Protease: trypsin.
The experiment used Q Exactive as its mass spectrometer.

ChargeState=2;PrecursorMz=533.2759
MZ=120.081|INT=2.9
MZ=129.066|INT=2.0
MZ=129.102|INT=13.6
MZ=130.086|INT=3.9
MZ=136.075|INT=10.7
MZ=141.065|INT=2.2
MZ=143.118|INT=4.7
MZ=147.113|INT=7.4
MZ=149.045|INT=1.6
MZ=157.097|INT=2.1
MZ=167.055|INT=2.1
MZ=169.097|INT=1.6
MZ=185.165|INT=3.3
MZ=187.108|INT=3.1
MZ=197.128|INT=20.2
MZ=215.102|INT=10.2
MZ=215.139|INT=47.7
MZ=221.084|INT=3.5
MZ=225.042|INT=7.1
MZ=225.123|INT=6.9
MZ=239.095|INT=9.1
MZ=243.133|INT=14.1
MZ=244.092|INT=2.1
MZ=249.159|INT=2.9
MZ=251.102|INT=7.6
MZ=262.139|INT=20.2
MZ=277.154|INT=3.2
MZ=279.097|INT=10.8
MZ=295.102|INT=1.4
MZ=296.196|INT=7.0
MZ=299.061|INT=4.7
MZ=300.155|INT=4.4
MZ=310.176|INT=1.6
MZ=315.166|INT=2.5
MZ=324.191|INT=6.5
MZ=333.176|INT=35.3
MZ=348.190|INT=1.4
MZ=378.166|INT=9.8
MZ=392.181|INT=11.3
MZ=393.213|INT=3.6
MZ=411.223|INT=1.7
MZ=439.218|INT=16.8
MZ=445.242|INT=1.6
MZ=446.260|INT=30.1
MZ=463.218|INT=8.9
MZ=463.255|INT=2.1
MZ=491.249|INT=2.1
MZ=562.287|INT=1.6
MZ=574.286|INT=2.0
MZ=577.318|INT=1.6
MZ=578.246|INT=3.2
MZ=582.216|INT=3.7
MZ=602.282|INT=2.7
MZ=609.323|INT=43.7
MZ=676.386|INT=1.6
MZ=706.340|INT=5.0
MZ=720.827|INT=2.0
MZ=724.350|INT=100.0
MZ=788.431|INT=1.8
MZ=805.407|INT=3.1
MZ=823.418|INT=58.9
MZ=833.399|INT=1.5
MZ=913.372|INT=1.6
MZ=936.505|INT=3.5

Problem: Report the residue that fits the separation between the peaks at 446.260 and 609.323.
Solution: A difference of 163.063 is observed; it matches tyrosine (Y), residue mass 163.063.

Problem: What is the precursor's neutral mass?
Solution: 1064.537 Da, which is the difference m/z − 1.00728 multiplied by 2.

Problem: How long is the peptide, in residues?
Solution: Its length is 9 residues.

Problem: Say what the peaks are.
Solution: 147.113 [y1 +K], 262.139 [y2 +D], 333.176 [y3 +A], 446.260 [y4 +L], 609.323 [y5 +Y], 724.350 [y6 +D], 823.418 [y7 +V], 936.505 [y8 +L], 243.133 [b2 +EL], 129.102 [y1-H2O], 130.086 [y1-NH3], 315.166 [y3-H2O], 706.340 [y6-H2O], 805.407 [y7-H2O], 225.123 [b2-H2O], 324.191 [b3-H2O], 439.218 [b4-H2O], 602.282 [b5-H2O], 215.139 [a2], 187.108 [int(VD-CO)], 215.102 [int(VD)], 249.159 [int(YL-CO)], 251.102 [int(DY-CO)], 277.154 [int(YL)], 279.097 [int(DY)], 300.155 [int(LAD)], 348.190 [int(YLA)], 378.166 [int(VDY)], 392.181 [int(DYL)], 463.218 [int(DYLA)], 491.249 [int(LVDY)], 136.075 [Imm-Y]

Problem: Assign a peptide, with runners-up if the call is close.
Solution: ELVDYLADK
Probability: 0.99
Alternatives: none close